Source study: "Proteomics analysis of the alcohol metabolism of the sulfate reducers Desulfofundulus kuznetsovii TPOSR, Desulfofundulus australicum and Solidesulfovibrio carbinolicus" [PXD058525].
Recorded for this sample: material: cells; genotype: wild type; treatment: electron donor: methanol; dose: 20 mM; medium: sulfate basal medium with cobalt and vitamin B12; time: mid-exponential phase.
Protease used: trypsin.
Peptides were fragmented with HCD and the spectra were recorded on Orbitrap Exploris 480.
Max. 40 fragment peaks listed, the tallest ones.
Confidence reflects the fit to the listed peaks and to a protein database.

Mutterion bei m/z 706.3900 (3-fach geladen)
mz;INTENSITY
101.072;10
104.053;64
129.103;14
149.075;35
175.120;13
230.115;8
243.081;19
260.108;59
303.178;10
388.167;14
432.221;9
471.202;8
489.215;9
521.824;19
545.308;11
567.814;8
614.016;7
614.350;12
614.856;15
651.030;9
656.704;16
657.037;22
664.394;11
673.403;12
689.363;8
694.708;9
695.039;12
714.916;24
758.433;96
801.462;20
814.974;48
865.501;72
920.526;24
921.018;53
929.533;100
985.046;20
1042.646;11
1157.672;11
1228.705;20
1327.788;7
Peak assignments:
ion	m/z
imm(Q)	101.07
imm(M)	104.05
y1	175.12
QT internal	230.12
b2-NH3	243.08
b2	260.11
y3	303.18
b3	388.17
y4	432.22
b4-H2O	471.20
b4	489.22
y9++	521.82
y5	545.31
y11++	614.86
y12++	664.39
y6	673.40
y13++	714.92
y14++	758.43
y7	801.46
y15++	814.97
y16++	865.50
y17-H2O++	920.53
y17-NH3++	921.02
y17++	929.53
y18-NH3++	985.05
y9	1042.65
y10	1157.67
y11	1228.71
y12	1327.79
Leading candidate: MQQTISTVADIKQKIEAGR
ID confidence: confident
Monoisotopic mass: 2116.1310 Da | Error: +8.1 ppm | Backbone bonds with an ion: 15 of 18 | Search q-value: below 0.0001 | From protein: Uncharacterized protein (C3Y92_01315, A0A4P6HLI5) | Order not shown by the fragments: M1-Q2, I11-K12, A17-G18